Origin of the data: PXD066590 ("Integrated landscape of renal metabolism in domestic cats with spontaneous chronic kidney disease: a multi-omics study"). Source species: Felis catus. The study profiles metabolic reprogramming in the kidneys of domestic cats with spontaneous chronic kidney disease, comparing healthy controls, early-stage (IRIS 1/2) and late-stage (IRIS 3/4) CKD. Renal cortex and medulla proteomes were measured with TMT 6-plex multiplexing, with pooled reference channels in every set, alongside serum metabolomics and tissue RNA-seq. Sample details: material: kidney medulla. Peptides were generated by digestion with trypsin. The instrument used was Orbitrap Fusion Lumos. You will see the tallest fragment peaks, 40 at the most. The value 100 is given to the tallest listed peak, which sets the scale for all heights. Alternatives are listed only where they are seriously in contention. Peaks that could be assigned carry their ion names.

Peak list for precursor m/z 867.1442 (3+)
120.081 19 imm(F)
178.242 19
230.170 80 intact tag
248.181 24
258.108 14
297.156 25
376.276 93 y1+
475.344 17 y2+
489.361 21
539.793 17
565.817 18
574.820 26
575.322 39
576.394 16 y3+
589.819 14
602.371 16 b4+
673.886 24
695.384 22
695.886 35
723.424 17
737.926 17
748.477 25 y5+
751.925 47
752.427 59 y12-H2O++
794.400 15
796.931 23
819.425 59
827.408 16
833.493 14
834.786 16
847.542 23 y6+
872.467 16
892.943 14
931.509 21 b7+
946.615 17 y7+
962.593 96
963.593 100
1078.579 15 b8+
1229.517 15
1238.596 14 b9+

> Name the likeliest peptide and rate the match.
1. [+229.1629]-TGTLQSNFC[+57.0215]TSNLVVTATVK[+229.1629], 99%

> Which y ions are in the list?
y1, y2, y3, y5, y6 and y7.